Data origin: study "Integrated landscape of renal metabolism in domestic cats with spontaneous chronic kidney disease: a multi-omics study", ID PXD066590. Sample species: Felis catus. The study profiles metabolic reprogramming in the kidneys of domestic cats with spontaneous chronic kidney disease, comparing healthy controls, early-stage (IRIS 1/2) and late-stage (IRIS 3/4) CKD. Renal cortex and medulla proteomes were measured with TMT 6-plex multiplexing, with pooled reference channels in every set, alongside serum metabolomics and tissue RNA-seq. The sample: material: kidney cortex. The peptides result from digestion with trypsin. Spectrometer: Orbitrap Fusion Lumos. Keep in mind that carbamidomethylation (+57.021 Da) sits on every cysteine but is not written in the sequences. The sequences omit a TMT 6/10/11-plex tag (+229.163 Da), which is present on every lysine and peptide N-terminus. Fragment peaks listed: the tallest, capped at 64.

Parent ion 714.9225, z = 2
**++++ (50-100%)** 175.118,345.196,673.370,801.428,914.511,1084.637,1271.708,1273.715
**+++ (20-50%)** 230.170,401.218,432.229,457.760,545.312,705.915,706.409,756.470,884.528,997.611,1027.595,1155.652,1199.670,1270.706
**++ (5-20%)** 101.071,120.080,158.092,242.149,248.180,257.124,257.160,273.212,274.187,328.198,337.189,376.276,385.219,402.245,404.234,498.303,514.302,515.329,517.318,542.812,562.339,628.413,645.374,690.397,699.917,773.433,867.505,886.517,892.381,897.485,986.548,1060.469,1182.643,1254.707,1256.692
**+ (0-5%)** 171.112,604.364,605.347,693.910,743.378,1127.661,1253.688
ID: DSLQQLLGAVR [99%]
Modifications: only the fixed ones
Chemical formula: C59[13C]4H110N17[15N]O19
Theoretical neutral mass: 1427.8299 Da
Precursor error: +0.4 ppm
Bonds covered: 9 of 10
Species: Felis catus
Observed mass: 1427.830 Da
Residues the ladder does not order: G8-A9
Fragment annotation: 801.428: b5; 175.118: y1; 914.511: b6; 345.196: b1; 673.370: b4; 230.170: cleaved tag; 706.409: prec-NH3++; 545.312: b3; 705.915: prec-H2O++; 1155.652: b9; 432.229: b2; 1027.595: b7; 884.528: y8; 997.611: y9; 756.470: y7; 257.160: y2-NH3; 402.245: y4; 628.413: y6; 515.329: y5; 517.318: a3; 385.219: y4-NH3; 404.234: a2; 773.433: a5; 158.092: y1-NH3; 886.517: a6; 645.374: a4; 101.071: immonium Q; 498.303: y5-NH3; 242.149: internal LQ; 274.187: y2; 867.505: y8-NH3; 897.485: b6-NH3; 328.198: y3-NH3; 257.124: internal QQ; 1127.661: a9; 171.112: internal LG